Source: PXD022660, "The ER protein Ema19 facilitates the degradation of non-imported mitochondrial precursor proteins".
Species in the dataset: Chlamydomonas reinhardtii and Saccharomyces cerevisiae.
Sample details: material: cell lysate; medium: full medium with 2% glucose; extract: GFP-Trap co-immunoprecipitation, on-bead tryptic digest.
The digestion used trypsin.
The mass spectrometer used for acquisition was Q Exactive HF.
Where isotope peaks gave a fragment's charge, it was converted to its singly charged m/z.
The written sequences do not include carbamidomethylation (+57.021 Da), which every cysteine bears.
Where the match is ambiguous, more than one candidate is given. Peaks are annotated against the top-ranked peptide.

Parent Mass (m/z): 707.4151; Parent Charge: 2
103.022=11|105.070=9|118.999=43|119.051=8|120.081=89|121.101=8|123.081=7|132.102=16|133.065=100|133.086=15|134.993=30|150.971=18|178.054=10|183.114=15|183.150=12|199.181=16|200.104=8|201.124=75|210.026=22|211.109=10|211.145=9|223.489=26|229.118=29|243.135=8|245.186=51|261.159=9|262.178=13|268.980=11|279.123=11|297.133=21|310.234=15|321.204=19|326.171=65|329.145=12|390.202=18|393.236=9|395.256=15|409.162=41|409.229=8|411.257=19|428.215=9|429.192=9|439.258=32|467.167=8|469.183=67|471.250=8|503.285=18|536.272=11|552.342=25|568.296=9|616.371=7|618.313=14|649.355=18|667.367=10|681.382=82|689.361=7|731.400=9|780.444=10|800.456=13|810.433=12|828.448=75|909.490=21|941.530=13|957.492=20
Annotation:
132.10,y1+
245.19,y2+
229.12,b2+
326.17,b3+
439.26,b4+
667.37,b6+
780.44,b7+
909.49,b8+
616.37,y5-H2O+
211.11,b2-H2O+
536.27,b5-H2O+
649.36,b6-H2O+
201.12,a2+
390.20,int(LEF)
503.29,int(ILEF)
552.34,int(PIDIL)
681.38,int(PIDILE)
120.08,immonium F
Best match: EVPIDILEFLIL
Certainty: 99%
Lower-ranked matches: none
Formula: C69H112N12O19 | Theoretical neutral mass: 1412.8167 Da | Peptide ends: one end was not made by the enzyme